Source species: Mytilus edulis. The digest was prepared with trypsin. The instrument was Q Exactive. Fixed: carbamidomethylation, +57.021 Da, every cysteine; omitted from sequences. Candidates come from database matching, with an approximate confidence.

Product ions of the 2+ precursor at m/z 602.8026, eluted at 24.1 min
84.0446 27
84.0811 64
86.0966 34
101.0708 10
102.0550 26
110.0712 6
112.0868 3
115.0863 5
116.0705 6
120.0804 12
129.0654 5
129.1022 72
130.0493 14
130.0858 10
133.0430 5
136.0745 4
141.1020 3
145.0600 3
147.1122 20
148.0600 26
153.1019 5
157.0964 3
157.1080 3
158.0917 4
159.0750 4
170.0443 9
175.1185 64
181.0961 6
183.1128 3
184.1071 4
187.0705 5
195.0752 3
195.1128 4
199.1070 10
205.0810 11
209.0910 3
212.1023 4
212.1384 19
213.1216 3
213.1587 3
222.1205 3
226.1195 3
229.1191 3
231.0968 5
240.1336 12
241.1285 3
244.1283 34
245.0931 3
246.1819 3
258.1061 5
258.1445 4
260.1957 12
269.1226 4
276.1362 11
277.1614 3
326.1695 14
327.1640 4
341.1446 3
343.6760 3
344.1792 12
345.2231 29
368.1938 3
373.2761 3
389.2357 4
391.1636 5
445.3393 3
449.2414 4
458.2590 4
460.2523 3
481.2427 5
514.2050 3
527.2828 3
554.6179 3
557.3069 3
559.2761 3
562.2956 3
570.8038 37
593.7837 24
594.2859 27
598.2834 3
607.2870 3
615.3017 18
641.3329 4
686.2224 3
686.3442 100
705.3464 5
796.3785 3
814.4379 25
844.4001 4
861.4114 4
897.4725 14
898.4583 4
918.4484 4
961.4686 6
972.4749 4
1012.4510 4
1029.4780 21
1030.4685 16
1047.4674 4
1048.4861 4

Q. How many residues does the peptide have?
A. The peptide is 11 residues long.

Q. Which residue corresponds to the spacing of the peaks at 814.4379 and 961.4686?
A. gap=147.0307; residue=methionine (M) with oxidation; residue mass=147.0354

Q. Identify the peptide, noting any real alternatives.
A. SGVM(+15.99)KPEDGLR
Conf.: 99%

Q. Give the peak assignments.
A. 175.1185 y1 +R | 345.2231 y3 +GL | 460.2523 y4 +D | 686.3442 y6 +PE | 343.6760 y6++ | 814.4379 y7 +K | 961.4686 y8 +M(+15.99) | 481.2427 y8++ | 145.0600 b2 +SG | 244.1283 b3 +V | 391.1636 b4 +M(+15.99) | 157.1080 y1-H2O | 158.0917 y1-NH3 | 897.4725 y8-CH4SO | 449.2414 y8-CH4SO++ | 226.1195 b3-H2O | 327.1640 b4-CH4SO | 796.3785 b8-CH4SO | 570.8038 precursor-CH4SO++ | 594.2859 precursor-NH3++ | 84.0446 immonium E-H2O | 84.0811 immonium K-NH3 | 86.0966 immonium L/I | 102.0550 immonium E | 112.0868 immonium R-NH3

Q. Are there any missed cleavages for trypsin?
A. Zero.